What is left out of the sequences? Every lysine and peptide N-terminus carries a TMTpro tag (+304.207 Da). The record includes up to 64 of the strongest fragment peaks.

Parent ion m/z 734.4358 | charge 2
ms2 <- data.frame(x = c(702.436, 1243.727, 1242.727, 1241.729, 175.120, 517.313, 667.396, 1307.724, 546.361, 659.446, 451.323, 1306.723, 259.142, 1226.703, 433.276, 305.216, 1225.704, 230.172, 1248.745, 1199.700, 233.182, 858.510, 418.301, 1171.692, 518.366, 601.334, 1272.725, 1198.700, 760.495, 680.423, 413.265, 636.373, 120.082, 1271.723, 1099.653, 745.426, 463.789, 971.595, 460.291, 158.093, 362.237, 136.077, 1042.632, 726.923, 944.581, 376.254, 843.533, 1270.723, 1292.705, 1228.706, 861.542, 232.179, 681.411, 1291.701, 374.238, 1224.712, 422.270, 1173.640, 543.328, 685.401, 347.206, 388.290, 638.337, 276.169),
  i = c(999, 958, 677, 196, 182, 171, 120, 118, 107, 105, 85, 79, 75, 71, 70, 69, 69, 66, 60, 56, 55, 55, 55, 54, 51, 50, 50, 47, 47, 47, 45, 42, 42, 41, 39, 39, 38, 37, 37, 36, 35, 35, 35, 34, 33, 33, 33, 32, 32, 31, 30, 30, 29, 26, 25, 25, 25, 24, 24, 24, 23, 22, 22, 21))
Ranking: {"GAILTTM[Oxidation]LATR": "90%"}
Modifications: oxidation on M7
Theoretical neutral mass: 1466.8451 Da
Precursor mass error: +8.1 ppm
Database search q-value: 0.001
Observed mass: 1466.857 Da
Peak assignments:
m/z 158.093: y1-NH3+
m/z 175.120: y1+
m/z 259.142: y2-NH3+
m/z 276.169: y2+
m/z 305.216: whole tag
m/z 347.206: y3+
m/z 362.237: b1+
m/z 433.276: b2+
m/z 460.291: y4+
m/z 518.366: a3+
m/z 543.328: y5-CH4SO+
m/z 546.361: b3+
m/z 659.446: b4+
m/z 702.436: prec-CH4SO++
m/z 745.426: y7-CH4SO+
m/z 760.495: b5+
m/z 843.533: b6-H2O+
m/z 858.510: y8-CH4SO+
m/z 861.542: b6+
m/z 944.581: b7-CH4SO+
m/z 971.595: y9-CH4SO+
m/z 1042.632: y10-CH4SO+

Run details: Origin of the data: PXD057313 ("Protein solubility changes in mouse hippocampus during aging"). Material from Mus musculus was analysed. Hippocampal tissue fractions run on short gels, in-gel trypsin digestion, TMT18-plex labelling, pooled, basic pH RP fractionation, nano C18 90 min gradient LC-MS/MS on Orbitrap Exploris 480, data-dependent HCD. Sample conditions: run type: fraction series; material: hippocampus; fraction: 20. The protease here was trypsin. Precursors were fragmented using HCD; instrument: Orbitrap Exploris 480.